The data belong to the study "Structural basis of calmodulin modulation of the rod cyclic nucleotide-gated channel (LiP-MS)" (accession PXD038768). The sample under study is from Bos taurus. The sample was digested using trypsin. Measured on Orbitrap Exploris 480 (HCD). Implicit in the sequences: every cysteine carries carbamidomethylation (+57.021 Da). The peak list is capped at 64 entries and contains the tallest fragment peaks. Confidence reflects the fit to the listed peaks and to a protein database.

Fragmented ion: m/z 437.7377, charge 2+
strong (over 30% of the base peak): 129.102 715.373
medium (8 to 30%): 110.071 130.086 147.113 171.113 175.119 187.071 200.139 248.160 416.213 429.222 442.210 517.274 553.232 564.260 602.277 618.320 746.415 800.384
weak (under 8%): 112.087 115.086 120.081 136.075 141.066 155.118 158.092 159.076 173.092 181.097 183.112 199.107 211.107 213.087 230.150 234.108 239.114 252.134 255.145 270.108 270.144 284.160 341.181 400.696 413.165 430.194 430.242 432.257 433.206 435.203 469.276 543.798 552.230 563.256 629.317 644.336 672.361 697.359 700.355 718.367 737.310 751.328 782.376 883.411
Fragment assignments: y1 +R 175.119 | y7 718.367 | b6 629.317 | b7 +A 700.355 | y1-NH3 158.092 | a7 672.361 | prec-NH3++ 429.222 | Imm-R-NH3 112.087
Candidate: RCVGGVAR
Confidence in the match: leaning
Observed mass: 873.461 Da